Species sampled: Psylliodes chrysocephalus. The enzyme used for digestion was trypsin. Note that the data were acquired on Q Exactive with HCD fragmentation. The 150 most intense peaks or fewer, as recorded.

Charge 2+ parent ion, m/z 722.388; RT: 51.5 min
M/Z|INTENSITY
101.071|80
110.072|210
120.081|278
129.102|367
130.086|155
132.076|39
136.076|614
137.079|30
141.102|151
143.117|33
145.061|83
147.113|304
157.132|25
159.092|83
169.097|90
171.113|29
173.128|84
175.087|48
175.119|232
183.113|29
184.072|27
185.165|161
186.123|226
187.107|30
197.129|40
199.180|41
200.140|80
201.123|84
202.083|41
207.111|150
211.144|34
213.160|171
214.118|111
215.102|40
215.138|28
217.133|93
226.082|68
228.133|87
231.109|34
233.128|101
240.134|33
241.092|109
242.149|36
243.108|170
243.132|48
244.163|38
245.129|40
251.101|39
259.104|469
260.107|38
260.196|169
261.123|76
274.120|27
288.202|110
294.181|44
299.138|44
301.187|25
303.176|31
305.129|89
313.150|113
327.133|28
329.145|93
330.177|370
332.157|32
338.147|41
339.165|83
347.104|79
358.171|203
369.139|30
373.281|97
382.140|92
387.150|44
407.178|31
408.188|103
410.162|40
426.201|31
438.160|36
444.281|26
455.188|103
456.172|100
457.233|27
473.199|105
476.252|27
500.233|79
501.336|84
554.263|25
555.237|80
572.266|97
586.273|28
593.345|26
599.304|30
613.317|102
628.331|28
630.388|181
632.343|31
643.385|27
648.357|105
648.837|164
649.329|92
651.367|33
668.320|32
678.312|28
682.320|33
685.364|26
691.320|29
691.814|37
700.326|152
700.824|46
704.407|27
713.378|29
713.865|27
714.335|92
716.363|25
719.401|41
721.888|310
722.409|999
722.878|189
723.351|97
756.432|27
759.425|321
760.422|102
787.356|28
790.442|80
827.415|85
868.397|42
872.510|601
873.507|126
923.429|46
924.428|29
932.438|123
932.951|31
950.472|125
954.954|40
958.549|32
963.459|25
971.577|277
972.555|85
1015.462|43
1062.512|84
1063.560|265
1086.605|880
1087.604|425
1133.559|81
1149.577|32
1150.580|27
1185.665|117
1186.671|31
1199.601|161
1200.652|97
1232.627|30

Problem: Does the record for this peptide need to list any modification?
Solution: No, nothing to report.

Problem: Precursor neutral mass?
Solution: In daltons, 1442.761, from (m/z − 1.00728) × 2.

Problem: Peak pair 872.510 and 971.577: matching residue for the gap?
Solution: The difference is 99.067, which corresponds to valine (V), residue mass 99.068.

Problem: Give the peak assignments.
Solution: 101.07: Imm-Q; 129.10: y1-18; 130.09: y1-17; 145.06: b2; 147.11: y1; 231.11: a3; 241.09: b3-18; 259.10: b3; 260.11: b3 iso1; 260.20: y2; 329.15: int NVD; 330.18: a4; 358.17: b4; 369.14: int EEQ-18; 373.28: y3; 387.15: int EEQ; 455.19: b5-18; 456.17: b5-17; 473.20: b5; 500.23: int LEEQ; 501.34: y4; 555.24: b6-17; 572.27: b6; 593.35: y10^2+; 630.39: y5; 668.32: b7-17; 713.38: prec-18^2+; 759.43: y6; 760.42: y6 iso1; 872.51: y7; 873.51: y7 iso1; 971.58: y8; 1086.61: y9; 1087.60: y9 iso1; 1185.67: y10; 1186.67: y10 iso1

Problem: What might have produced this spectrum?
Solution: GSNVDVLEEQLIK
Probability correct: 99%

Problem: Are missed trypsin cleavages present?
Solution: Missed sites: 0.

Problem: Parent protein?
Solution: KASH domain-containing protein (PSYICH_LOCUS12718, A0A9P0D983), residues 5374 to 5386.